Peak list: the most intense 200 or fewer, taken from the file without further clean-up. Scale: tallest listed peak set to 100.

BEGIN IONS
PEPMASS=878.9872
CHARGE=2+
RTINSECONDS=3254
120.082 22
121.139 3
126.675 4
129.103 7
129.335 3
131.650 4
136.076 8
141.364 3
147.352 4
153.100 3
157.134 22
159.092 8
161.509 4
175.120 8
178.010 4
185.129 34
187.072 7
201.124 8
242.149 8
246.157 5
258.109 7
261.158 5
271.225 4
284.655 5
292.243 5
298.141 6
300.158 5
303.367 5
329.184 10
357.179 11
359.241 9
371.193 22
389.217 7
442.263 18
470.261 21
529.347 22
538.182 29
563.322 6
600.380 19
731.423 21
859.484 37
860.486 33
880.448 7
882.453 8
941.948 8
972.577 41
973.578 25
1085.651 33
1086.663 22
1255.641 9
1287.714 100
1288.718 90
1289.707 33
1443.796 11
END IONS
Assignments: y1 +R at 175.120, y2 +A at 246.157, y3 +L at 359.241, y5 +GL at 529.347, y6 +A at 600.380, y7 +M at 731.423, y8 +Q at 859.484, y9 +L at 972.577, y10 +L at 1085.651, y12 +N(+0.98)S at 1287.714, y14 +GV at 1443.796, b2 +IA at 185.129, b4 +EG at 371.193, b5 +V at 470.261, a2 at 157.134, int. EG at 187.072, int. SL at 201.124, int. LQ at 242.149, int. AEG at 258.109, int. AEGV at 357.179, y8 M+1 at 860.486, y9 M+1 at 973.578, y10 M+1 at 1086.663, y12 M+1 at 1288.718
Match: IAEGVN(+0.98)SLLQMAGLLAR [0.99]
Mods: deamidation on N6; Backbone bonds with an ion: 13 of 16; Protein match: Replication factor C subunit 2 (RFC2, P35250); Location: 327-343; Taxon: Homo sapiens; Order not shown by the fragments: I1-A2, N6-S7, G13-L14

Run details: Species: Homo sapiens. Proteins were cut into peptides with trypsin. Tandem mass spectra were obtained by HCD.